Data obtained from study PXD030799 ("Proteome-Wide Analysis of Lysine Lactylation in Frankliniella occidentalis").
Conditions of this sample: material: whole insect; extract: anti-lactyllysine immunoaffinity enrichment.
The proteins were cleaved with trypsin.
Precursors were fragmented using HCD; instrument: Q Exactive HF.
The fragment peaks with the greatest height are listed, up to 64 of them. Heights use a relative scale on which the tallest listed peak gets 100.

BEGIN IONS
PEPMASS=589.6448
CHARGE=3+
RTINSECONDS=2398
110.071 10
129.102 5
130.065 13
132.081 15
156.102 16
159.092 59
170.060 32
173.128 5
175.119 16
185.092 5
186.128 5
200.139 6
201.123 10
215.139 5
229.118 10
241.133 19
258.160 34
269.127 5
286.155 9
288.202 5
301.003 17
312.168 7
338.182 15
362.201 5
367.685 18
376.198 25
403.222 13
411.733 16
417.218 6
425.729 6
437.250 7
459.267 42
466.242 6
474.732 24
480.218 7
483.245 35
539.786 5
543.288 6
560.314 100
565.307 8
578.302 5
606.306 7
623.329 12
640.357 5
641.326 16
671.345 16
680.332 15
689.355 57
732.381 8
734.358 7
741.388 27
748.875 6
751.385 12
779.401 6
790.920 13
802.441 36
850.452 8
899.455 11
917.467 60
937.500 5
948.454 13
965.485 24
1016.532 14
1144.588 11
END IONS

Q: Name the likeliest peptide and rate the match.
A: WVK(+72.02)HQVDLETGNLR
Confidence: 0.90
Other candidates: none in contention

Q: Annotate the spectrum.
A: 175.119 = y1 | 288.202 = y2 | 459.267 = y4 | 560.314 = y5 | 689.355 = y6 | 802.441 = y7 | 917.467 = y8 | 1016.532 = y9 | 1144.588 = y10 | 641.326 = y11^2 | 741.388 = y12^2 | 790.920 = y13^2 | 286.155 = b2 | 623.329 = b4 | 312.168 = b4^2 | 751.385 = b5 | 376.198 = b5^2 | 850.452 = b6 | 425.729 = b6^2 | 965.485 = b7 | 483.245 = b7^2 | 539.786 = b8^2 | 543.288 = y5-NH3 | 671.345 = y6-H2O | 899.455 = y8-H2O | 732.381 = y12-H2O^2 | 606.306 = b4-NH3 | 734.358 = b5-NH3 | 367.685 = b5-NH3^2 | 417.218 = b6-NH3^2 | 948.454 = b7-NH3 | 474.732 = b7-NH3^2 | 258.160 = a2 | 201.123 = DL-CO internal | 229.118 = DL internal | 338.182 = K(+72.02)H internal | 437.250 = VK(+72.02)H internal | 466.242 = K(+72.02)HQ internal | 480.218 = HQVD internal | 565.307 = VK(+72.02)HQ internal | 110.071 = Imm-H | 159.092 = Imm-W

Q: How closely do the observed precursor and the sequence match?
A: From the calculated m/z, 589.6443, an error of +0.8 ppm follows.